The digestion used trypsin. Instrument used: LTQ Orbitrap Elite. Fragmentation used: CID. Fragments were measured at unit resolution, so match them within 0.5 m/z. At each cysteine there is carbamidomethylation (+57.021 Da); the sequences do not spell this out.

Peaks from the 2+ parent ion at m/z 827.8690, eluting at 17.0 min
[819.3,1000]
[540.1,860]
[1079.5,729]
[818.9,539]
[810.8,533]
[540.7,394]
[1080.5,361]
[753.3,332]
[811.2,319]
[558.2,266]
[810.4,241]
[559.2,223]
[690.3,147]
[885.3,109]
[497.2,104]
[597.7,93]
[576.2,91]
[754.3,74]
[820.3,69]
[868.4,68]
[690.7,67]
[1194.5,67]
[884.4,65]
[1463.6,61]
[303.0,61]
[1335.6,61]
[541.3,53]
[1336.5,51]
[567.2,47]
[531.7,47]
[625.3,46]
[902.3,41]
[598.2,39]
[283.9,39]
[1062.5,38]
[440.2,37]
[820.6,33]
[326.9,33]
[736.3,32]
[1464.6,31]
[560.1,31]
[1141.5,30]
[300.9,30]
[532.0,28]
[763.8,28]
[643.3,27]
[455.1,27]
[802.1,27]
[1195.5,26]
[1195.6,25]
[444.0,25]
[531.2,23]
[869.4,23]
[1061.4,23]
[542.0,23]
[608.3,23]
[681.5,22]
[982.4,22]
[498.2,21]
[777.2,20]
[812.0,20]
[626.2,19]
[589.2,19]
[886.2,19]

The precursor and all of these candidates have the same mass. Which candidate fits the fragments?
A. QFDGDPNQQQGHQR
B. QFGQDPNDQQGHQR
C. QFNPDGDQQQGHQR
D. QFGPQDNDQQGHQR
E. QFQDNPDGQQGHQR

Option: B; peptide: QFGQDPNDQQGHQR. Matched fragment ions of the b and y series: 9 for A, 15 for B, 8 for C, 11 for D and 10 for E.

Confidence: 99%
Peak assignments:
y(2) 303.0
y(3) 440.2
y(4) 497.2
y(5) 625.3
y(6) 753.3
y(7) 868.4
y(8) 982.4
y(9) 1079.5
y(9) 2+ 540.1
y(10) 1194.5
y(10) 2+ 597.7
y(12) 2+ 690.3
y(13) 2+ 763.8
b(5) 576.2
b(8) 902.3
y(5)-NH3 608.3
y(6)-NH3 736.3
y(9)-H2O 1061.4
y(9)-NH3 1062.5
b(5)-H2O 558.2
b(8)-H2O 884.4
b(8)-NH3 885.3
b(10)-NH3 1141.5
b(12)-NH3 1335.6
b(13)-NH3 1463.6
parent-H2O 2+ 818.9
y(4) isotope 498.2
y(5) isotope 626.2
y(6) isotope 754.3
y(7) isotope 869.4
b(8)-NH3 isotope 886.2
y(9) isotope 1080.5
y(10) isotope 1195.5
b(12)-NH3 isotope 1336.5
b(13)-NH3 isotope 1464.6